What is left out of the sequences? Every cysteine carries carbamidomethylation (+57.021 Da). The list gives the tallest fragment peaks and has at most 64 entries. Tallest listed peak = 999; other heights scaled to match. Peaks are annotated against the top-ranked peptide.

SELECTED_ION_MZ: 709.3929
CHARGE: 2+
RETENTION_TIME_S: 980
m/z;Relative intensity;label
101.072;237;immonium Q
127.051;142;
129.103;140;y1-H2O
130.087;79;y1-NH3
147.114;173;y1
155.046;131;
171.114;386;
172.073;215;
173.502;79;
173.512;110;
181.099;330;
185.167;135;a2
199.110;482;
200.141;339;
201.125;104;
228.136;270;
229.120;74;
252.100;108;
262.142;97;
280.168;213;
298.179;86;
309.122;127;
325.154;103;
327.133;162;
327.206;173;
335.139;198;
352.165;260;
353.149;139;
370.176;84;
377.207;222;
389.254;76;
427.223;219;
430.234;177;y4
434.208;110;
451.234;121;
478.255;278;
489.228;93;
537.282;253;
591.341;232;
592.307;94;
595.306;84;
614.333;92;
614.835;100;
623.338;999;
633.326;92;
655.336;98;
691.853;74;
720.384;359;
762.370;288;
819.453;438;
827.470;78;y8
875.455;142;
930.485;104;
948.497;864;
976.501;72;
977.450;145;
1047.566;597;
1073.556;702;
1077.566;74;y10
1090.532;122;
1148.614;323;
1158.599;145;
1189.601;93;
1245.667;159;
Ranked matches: {"IVQSYAVNLPEGK": 0.90}
Modifications: none; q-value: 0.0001; Source protein: Homoaconitase, mitochondrial (LYS4, P49367); Location: 27-39; Protein's organism: Saccharomyces cerevisiae; Precursor neutral mass: 1416.771 Da

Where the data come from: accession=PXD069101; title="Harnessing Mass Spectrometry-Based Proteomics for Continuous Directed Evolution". Species of origin: Saccharomyces cerevisiae. Recorded for this sample: method: nano C18 LC, Orbitrap Fusion DDA, label-free. The proteins underwent trypsin digestion. The technique used to fragment the peptides was HCD.